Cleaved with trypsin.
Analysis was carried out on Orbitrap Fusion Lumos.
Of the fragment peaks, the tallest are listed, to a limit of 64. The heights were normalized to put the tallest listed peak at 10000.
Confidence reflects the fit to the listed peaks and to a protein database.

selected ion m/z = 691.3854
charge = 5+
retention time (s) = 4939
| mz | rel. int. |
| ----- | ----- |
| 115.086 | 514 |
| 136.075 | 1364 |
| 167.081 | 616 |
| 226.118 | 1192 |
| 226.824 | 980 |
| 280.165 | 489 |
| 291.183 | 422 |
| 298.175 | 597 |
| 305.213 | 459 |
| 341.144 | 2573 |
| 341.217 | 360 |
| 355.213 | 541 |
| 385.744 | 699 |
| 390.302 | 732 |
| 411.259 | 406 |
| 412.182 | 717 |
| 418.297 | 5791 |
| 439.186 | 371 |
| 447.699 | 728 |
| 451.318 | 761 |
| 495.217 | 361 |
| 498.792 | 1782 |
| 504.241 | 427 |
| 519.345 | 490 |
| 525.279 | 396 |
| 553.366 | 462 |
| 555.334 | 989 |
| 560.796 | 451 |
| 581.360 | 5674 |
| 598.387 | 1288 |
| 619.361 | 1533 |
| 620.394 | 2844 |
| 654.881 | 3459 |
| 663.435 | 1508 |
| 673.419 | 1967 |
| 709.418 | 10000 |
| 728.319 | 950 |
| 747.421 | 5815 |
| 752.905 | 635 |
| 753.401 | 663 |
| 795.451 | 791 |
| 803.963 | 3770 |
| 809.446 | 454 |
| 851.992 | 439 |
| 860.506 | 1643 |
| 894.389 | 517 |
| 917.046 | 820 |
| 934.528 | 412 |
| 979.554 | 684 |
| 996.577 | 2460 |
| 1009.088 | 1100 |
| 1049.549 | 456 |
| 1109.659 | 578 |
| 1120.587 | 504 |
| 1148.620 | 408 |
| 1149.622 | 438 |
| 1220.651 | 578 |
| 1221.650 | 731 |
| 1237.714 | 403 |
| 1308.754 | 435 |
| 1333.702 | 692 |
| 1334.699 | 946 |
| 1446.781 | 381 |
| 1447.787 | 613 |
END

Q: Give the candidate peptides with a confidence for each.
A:
* (+304.21)-LYQPQDATTNPSLILNAAQIPEYRK(+304.21) | very high

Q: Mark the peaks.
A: imm(Y) 136.075, int QP 226.118, int PSL-H2O 280.165, int PSL 298.175, cleaved tag 305.213, int PQD 341.144, int ILN 341.217, y3++ 385.744, a1 390.302, int PSLI 411.259, int PQDA 412.182, b1 418.297, y1 451.318, y5++ 498.792, a2 553.366, y6++ 555.334, b2 581.360, y7++ 619.361, y8++ 654.881, b3 709.418, y10++ 747.421, y11-NH3++ 795.451, y11++ 803.963, y12-NH3++ 851.992, y12++ 860.506, y13++ 917.046, b5 934.528, y5-NH3 979.554, y5 996.577, y15++ 1009.088, b6 1049.549, y6 1109.659, b7 1120.587, b8 1221.650, y7 1237.714, y8 1308.754

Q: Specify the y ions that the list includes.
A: y1, y3, y5, y6, y7, y8, y10, y11, y12, y13 and y15.

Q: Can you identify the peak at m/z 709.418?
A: That's b3 at m/z 709.418, in other words the first 3 residues (LYQ), charge 1+.

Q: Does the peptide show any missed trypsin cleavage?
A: Total missed: 1 (after R24).

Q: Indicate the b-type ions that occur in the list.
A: b1, b2, b3, b5, b6, b7 and b8.